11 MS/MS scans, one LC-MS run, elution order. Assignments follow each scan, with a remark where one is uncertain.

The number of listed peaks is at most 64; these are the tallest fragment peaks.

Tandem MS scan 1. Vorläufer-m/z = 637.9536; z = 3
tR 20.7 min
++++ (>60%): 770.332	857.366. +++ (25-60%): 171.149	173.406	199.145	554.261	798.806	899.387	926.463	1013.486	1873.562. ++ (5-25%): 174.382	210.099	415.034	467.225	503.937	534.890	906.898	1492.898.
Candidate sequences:
1. VVAFHGGGSGGSESESYER - 90%
Protein's organism: Ferrimicrobium acidiphilum
Peaks accounted for: 467.225 y3, 554.261 y4, 770.332 y6, 899.387 y7, 857.366 y17(2+), 906.898 y18(2+), 199.145 b2, 926.463 b11, 1013.486 b12, 171.149 a2

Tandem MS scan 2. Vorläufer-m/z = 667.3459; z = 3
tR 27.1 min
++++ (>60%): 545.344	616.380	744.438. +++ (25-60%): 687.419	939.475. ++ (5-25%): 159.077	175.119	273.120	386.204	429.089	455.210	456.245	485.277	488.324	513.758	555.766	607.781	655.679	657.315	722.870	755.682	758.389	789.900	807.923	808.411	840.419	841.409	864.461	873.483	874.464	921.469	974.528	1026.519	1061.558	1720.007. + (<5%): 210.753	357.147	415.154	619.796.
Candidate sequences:
1. SANLVAHM[Oxidation]VSTQ[Deamidated]GAAGSIIR - 95%
2. SANLVAH[Oxidation]MVSTQ[Deamidated]GAAGSIIR - 5%
The site of the modification is ambiguous.
Protein's organism: Ferrimicrobium acidiphilum
Peaks accounted for (top candidate): 175.119 y1, 488.324 y4, 545.344 y5, 616.380 y6, 687.419 y7, 744.438 y8, 873.483 y9, 974.528 y10, 1061.558 y11, 722.870 y14(2+), 758.389 y15(2+), 807.923 y16(2+), 864.461 y17(2+), 159.077 b2, 273.120 b3, 386.204 b4, 485.277 b5, 840.419 b8, 939.475 b9, 1026.519 b10, 513.758 b10(2+), 657.315 b13(2+), 555.766 b11-NH3(2+), 619.796 b12-H2O(2+), 455.210 int(VAHM[Oxidation])

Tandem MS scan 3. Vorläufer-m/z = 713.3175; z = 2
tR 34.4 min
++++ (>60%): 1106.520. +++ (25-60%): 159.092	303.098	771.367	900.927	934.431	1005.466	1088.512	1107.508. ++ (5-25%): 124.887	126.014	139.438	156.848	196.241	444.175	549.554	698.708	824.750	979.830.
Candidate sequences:
1. DAEREGIYATWD - 90%
Protein's organism: Ferrimicrobium acidiphilum
Peaks accounted for: 771.367 b7, 934.431 b8, 1005.466 b9, 1106.520 b10, 1088.512 b10-H2O, 159.092 immonium W

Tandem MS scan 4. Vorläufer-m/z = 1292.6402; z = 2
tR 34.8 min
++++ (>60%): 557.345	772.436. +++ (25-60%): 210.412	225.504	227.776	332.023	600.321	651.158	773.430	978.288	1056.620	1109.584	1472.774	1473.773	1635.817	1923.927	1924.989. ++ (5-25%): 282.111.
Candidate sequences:
1. LTNLGYSEAYC[Carbamidomethyl]QQALVSQ[Deamidated]PTLAR - 55%
2. anything else - 45%
Peaks accounted for: 557.345 y5, 773.430 y7, 1056.620 y10, 1472.774 y13, 1635.817 y14, 1473.773 y13 M+1

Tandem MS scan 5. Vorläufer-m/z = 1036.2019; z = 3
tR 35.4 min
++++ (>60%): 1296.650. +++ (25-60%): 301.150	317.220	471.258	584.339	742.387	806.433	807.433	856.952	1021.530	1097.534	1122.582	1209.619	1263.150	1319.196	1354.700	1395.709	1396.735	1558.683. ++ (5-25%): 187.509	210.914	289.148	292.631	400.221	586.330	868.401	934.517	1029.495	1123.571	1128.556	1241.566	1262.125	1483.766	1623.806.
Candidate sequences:
1. SNVVAISAN[Deamidated]GKAEQIEVVSSTSQFNDIGIK - 85%
2. anything else - 15%
Protein's organism: Ferrimicrobium acidiphilum
Peaks accounted for: 317.220 y3, 806.433 y7, 934.517 y8, 1021.530 y9, 1122.582 y10, 1209.619 y11, 1296.650 y12, 1395.709 y13, 1623.806 y15, 1262.125 y24(2+), 301.150 b3, 400.221 b4, 471.258 b5, 584.339 b6, 1483.766 b15, 742.387 b15(2+)

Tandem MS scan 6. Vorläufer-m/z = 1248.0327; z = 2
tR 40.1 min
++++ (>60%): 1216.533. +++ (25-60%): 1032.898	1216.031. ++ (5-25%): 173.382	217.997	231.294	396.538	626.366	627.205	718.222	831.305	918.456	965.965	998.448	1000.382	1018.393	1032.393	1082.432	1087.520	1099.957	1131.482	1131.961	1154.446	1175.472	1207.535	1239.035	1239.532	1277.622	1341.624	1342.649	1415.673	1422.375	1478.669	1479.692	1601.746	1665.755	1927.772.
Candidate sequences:
1. C[Pyro-carbamidomethyl]DELC[Carbamidomethyl]GIWHGAM[Oxidation]YNYGHVVSK - 35%
2. anything else - 65%
Peaks accounted for: 626.366 y6, 1341.624 y12, 1478.669 y13, 718.222 b6, 831.305 b7, 1154.446 b9, 1032.393 b17(2+), 1131.482 b19(2+), 1216.031 parent-CH4SO(2+), 1239.035 parent-H2O(2+), 1239.532 parent-NH3(2+), 1216.533 parent-CH4SO(2+) M+1

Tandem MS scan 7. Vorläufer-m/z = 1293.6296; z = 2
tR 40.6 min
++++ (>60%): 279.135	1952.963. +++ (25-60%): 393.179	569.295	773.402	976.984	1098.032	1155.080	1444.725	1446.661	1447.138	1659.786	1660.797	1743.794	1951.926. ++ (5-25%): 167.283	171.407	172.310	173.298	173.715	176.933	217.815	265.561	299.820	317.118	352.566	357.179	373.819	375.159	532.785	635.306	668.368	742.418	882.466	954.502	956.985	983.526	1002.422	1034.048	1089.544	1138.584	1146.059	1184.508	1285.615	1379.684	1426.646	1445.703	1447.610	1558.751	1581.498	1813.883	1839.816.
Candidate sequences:
1. GYLSPYFVTNPDRQEAILENPY - 85%
2. anything else - 15%
Protein's organism: Ferrimicrobium acidiphilum
Peaks accounted for: 279.135 y2, 393.179 y3, 635.306 y5, 1444.725 y12, 1558.751 y13, 1659.786 y14, 1951.926 b17, 1146.059 b20-NH3(2+), 357.179 int(LEN), 1660.797 y14 M+1

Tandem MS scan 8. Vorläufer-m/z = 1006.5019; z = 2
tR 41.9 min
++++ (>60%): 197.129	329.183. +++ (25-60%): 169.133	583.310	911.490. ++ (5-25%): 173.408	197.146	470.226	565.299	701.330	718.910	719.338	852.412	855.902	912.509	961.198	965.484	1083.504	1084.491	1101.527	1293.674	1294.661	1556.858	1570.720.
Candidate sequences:
1. GDFQIGTPEGVPLGSDIPVN - 60%
2. anything else - 40%
Peaks accounted for: 329.183 y3, 911.490 y9, 1293.674 y13, 719.338 b7, 1101.527 b11, 701.330 b7-H2O, 1083.504 b11-H2O, 1084.491 b11-NH3, 169.133 int(VP-CO), 197.129 int(VP), 470.226 int(PLGSD), 583.310 int(PLGSDI)

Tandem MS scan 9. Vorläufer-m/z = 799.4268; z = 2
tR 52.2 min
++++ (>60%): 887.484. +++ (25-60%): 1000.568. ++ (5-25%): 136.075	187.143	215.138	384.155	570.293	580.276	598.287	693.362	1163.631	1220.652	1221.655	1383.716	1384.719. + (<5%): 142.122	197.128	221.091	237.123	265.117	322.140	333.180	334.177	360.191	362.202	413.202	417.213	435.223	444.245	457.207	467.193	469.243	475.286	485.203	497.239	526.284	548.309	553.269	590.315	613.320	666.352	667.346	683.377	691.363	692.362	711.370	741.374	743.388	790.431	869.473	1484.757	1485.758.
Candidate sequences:
1. ITYGYLPVTDLSQK - 99%
Protein's organism: Ferrimicrobium acidiphilum
Peaks accounted for: 362.202 y3, 475.286 y4, 590.315 y5, 691.363 y6, 790.431 y7, 887.484 y8, 444.245 y8(2+), 1000.568 y9, 1163.631 y10, 1220.652 y11, 1383.716 y12, 692.362 y12(2+), 1484.757 y13, 215.138 b2, 435.223 b4, 598.287 b5, 711.370 b6, 869.473 y8-H2O, 197.128 b2-H2O, 360.191 b3-H2O, 417.213 b4-H2O, 580.276 b5-H2O, 693.362 b6-H2O, 187.143 a2, 570.293 a5, 683.377 a6, 221.091 int(YG), 237.123 int(TY-CO), 265.117 int(TY), 322.140 int(TYG), 334.177 int(GYL), 384.155 int(YGY), 413.202 int(PVTD), 485.203 int(TYGY), 497.239 int(YGYL), 526.284 int(PVTDL), 613.320 int(PVTDLS), 136.075 immonium Y, 1221.655 y11 M+1, 1384.719 y12 M+1, 1485.758 y13 M+1

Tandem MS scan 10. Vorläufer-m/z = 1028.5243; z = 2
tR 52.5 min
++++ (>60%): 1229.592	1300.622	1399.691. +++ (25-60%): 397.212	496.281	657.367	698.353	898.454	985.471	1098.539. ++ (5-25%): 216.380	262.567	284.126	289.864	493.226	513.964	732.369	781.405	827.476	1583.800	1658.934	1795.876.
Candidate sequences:
1. FLPDAIVAMLTGEHINVSE - 90%
Protein's organism: Ferrimicrobium acidiphilum
Peaks accounted for: 698.353 y6, 985.471 y9, 493.226 y9(2+), 1098.539 y10, 1229.592 y11, 1300.622 y12, 1399.691 y13, 1583.800 y15, 1795.876 y17, 898.454 y17(2+), 657.367 b6, 827.476 b8, 284.126 int(PDA), 397.212 int(LPDA), 496.281 int(PDAIV)

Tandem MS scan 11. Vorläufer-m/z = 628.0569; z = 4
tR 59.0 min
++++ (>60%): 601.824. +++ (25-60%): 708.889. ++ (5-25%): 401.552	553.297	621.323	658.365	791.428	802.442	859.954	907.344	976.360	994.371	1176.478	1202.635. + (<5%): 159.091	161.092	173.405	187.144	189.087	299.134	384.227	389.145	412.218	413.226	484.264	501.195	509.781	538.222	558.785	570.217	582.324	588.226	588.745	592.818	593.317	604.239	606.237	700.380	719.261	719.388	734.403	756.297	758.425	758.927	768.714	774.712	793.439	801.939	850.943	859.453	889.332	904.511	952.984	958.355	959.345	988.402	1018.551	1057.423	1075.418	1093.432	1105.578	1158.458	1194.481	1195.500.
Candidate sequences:
1. STN[Deamidated]GGTSWDSVTLPSNLGLHAHTR - 90%
Protein's organism: Ferrimicrobium acidiphilum
Peaks accounted for: 413.226 y3, 484.264 y4, 621.323 y5, 734.403 y6, 791.428 y7, 904.511 y8, 1018.551 y9, 509.781 y9(2+), 1105.578 y10, 553.297 y10(2+), 1202.635 y11, 601.824 y11(2+), 401.552 y11(3+), 658.365 y12(2+), 708.889 y13(2+), 758.425 y14(2+), 801.939 y15(2+), 859.453 y16(2+), 189.087 b2, 606.237 b7, 907.344 b9, 994.371 b10, 1194.481 b12, 592.818 y11-H2O(2+), 700.380 y13-NH3(2+), 850.943 y16-NH3(2+), 501.195 b6-H2O, 588.226 b7-H2O, 889.332 b9-H2O, 976.360 b10-H2O, 1176.478 b12-H2O, 161.092 a2, 299.134 int(PSN), 389.145 int(SWD), 412.218 int(LPSN), 582.324 int(PSNLGL), 159.091 immonium W, 593.317 y11-H2O(2+) M+1, 758.927 y14(2+) M+1, 802.442 y15(2+) M+1, 859.954 y16(2+) M+1

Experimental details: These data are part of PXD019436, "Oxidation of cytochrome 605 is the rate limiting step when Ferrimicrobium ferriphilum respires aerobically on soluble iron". Species sampled: Ferrimicrobium acidiphilum DSM 19497. Cells lysed in 1% SDS with sonication, reduced with TCEP, alkylated with iodoacetamide, chloroform-methanol precipitated, trypsin digested, SepPak cleaned, basic reverse phase fractionated into 12 fractions; nano C18 LC on Orbitrap Fusion, DDA HCD. Sample details: strain: DSM 19497; material: cells. Cleaved with trypsin. Acquisition details: instrument Orbitrap Fusion, fragmentation HCD.